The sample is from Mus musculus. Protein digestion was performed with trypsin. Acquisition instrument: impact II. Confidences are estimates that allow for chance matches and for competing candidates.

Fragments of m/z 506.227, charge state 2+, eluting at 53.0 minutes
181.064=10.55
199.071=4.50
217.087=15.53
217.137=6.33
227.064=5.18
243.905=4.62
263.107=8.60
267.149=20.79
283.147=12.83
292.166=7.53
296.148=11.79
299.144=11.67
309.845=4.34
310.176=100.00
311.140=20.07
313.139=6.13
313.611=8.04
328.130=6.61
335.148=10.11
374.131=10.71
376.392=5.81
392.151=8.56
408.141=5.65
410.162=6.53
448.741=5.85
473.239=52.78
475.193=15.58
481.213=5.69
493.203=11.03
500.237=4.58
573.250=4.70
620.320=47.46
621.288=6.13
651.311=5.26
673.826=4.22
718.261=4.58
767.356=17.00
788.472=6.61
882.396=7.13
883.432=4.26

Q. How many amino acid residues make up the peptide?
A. The peptide is 7 residues long.

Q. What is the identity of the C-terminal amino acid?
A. Lysine, i.e. K.

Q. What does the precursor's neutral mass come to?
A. Applying (m/z − 1.00728) × 2 yields 1010.439 Da.

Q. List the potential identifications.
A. EDFFYYK (confidence 95%)

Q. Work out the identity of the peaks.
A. y2 +YK = 310.176; y3 +Y = 473.239; y4 +F = 620.320; y6 +DF = 882.396; b3 +EDF = 392.151; y2-H2O = 292.166; b2-H2O = 227.064; b3-H2O = 374.131; FY internal = 311.140

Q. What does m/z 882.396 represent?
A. That peak, m/z 882.396, is y6: the last 6 residues (DFFYYK), charge 1+.